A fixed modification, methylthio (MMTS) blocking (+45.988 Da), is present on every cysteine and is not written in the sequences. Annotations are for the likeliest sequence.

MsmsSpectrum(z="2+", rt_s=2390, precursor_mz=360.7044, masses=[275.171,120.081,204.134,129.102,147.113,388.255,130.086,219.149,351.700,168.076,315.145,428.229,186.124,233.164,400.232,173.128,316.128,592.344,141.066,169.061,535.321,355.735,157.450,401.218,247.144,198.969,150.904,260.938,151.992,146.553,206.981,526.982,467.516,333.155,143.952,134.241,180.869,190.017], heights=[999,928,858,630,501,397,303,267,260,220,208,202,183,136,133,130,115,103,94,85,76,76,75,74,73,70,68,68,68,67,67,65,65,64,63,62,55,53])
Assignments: 147.11 (y1), 204.13 (y2), 275.17 (y3), 388.26 (y4), 535.32 (y5), 592.34 (y6), 333.16 (b3), 129.10 (y1-H2O), 130.09 (y1-NH3), 186.12 (y2-H2O), 168.08 (b2-H2O), 169.06 (b2-NH3), 315.15 (b3-H2O), 316.13 (b3-NH3), 428.23 (b4-H2O), 351.70 (p-H2O++), 120.08 (imm. F)
Peptide: QGFLAGK
Probability: 99%
Theoretical neutral mass: 719.3966 Da
Explained intensity: 77%
Cleavages seen: 6 of 6
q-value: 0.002
Source protein: FAD/NAD(P)-binding domain-containing protein (AXG93_3833s1250, A0A176VN79)
Position in protein: 280-286
Neutral mass: 719.394 Da
Order not fixed by the main ion series: none

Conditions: The analysed material came from Marchantia polymorpha. Proteins were proteolysed with trypsin. Spectra were recorded on Orbitrap Exploris 480 using HCD fragmentation.